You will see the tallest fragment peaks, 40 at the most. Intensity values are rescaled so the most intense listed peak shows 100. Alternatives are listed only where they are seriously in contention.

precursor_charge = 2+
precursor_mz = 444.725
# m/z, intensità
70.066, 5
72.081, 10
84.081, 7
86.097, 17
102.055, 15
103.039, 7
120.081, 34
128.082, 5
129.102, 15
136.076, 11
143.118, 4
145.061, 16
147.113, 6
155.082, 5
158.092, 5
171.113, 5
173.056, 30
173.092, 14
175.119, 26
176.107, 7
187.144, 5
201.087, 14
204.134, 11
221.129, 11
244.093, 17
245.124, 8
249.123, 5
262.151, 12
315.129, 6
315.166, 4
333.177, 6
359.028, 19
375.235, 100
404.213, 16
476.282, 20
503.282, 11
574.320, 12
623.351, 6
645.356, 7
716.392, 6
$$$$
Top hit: (carb)-EAAAVAEGK (confidence 0.90)
Modifications: carbamylation on the N-terminus; Chemical formula: C36H61N11O15; Matched intensity: 36%; Bond coverage: 8 of 8; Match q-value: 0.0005; Source protein: Large ribosomal subunit protein eL8A (RPL8A, P17076); Protein's organism: Saccharomyces cerevisiae; Measured neutral mass: 887.435 Da
Explained peaks: 72.081 is immonium V | 84.081 is immonium K-NH3 | 102.055 is immonium E | 129.102 is y1-H2O | 145.061 is a1 | 147.113 is y1 | 173.056 is b1 | 204.134 is y2 | 244.093 is b2 | 315.129 is b3 | 315.166 is y3-H2O | 333.177 is y3 | 404.213 is y4 | 503.282 is y5 | 574.320 is y6 | 645.356 is y7 | 716.392 is y8

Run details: Organisms in this study: Chlamydomonas reinhardtii and Saccharomyces cerevisiae. The sample: material: cell lysate; medium: full medium with 2% glucose; extract: GFP-Trap co-immunoprecipitation, on-bead tryptic digest. Protease for the digest: trypsin. Data were collected on Q Exactive HF. Fragment m/z values are singly charged equivalents where a charge could be assigned, and as recorded otherwise.